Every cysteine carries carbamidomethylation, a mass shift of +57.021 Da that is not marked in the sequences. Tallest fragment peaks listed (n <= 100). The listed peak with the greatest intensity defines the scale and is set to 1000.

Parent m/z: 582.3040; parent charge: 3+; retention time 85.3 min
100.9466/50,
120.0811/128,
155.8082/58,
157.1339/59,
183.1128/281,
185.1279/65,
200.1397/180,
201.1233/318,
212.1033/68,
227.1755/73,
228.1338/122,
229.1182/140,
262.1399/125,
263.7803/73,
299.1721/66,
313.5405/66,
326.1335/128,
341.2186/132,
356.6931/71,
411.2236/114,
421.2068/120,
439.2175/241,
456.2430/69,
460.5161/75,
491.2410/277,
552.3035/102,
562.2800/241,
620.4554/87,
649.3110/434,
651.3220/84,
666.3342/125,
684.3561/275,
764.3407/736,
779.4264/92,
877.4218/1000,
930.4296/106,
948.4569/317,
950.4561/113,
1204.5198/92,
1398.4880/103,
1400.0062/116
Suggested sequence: EVDLINIALDSAGTADK (confident)
Calculated mass: 1743.8891 Da | Mass error: +0.6 ppm | Share of listed intensity explained: 75% | Organism: Drosophila melanogaster | Order not fixed by the main ion series: E1-V2, D3-N6, G13-A15, D16-K17
Peak assignments: y9 = 877.4218, y8 = 764.3407, y7 = 649.3110, a2 = 201.1233, y10 = 948.4569, y5 = 491.2410, b6 = 684.3561, y9(2+) = 439.2175, y6 = 562.2800, internal IN-28 = 200.1397, b2 = 229.1182, internal LIN = 341.2186, b3-18 = 326.1335, b6-18 = 666.3342, y2 = 262.1399, internal IN = 228.1338, b5-18 = 552.3035, b7-18 = 779.4264, internal LI = 227.1755, internal DLIN = 456.2430, internal NIA = 299.1721, internal IA = 185.1279, internal IA-28 = 157.1339

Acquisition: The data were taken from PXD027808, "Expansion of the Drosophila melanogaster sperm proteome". The analysed material came from Drosophila melanogaster. Sperm in LDS buffer with reducing agent, 1D SDS-PAGE, in-gel trypsin digestion; nano C18 EASY-spray column, 120 min acetonitrile gradient; Q Exactive, data-dependent Top 20 MS/MS. The digestion used trypsin. Tandem mass spectra were obtained on Q Exactive.